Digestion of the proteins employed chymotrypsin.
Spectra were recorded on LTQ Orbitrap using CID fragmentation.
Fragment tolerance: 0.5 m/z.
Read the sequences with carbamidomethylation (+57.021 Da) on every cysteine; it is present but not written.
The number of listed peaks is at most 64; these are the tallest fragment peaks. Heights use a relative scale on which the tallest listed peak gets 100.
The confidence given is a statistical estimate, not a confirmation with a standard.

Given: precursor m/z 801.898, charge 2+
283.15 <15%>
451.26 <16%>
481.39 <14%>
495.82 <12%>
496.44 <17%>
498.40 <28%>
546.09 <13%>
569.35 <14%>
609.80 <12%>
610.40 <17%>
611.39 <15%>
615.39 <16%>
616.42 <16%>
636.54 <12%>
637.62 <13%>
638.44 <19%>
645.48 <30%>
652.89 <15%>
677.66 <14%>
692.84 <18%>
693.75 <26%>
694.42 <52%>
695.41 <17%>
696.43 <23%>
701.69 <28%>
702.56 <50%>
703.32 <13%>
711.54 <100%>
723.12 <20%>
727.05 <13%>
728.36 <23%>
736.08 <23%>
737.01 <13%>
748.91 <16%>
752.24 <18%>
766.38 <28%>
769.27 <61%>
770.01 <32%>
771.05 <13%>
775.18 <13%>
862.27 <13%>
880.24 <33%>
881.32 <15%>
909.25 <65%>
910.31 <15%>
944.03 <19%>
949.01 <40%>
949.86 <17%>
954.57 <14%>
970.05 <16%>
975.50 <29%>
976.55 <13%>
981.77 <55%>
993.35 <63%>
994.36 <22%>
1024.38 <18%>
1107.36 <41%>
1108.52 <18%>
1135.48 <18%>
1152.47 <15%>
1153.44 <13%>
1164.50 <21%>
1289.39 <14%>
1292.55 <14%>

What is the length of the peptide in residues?
The peptide is 13 residues long.

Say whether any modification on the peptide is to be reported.
No, there is none to report.

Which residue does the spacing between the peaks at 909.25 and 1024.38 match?
A difference of 115.13 is observed; it matches aspartate (D), residue mass 115.03.

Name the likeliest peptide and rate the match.
1. TVLHQDWLNGKEY [0.99]

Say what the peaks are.
b12^2+: 711.54
y7: 909.25
b8: 993.35
b9: 1107.36
b7: 880.24
y10^2+: 645.48
y11^2+: 701.69
b8 iso1: 994.36
b10: 1164.50
y6: 723.12
b9 iso1: 1108.52
y8: 1024.38
b7 iso1: 881.32
y7 iso1: 910.31
y9: 1152.47
b11: 1292.55
y10: 1289.39
b7-18: 862.27
y9 iso1: 1153.44

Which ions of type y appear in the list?
y6, y7, y8, y9, y10 and y11.

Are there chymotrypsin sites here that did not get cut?
No cut occurred after L3, W7 and L8, so the count is 3.

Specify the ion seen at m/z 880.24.
m/z 880.24 is assigned as b7, that is, the first 7 residues (TVLHQDW), charge 1+.

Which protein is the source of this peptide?
Immunoglobulin gamma-1 heavy chain (P0DOX5), residues 309 to 321 (not unique: other genes encoding it, 3).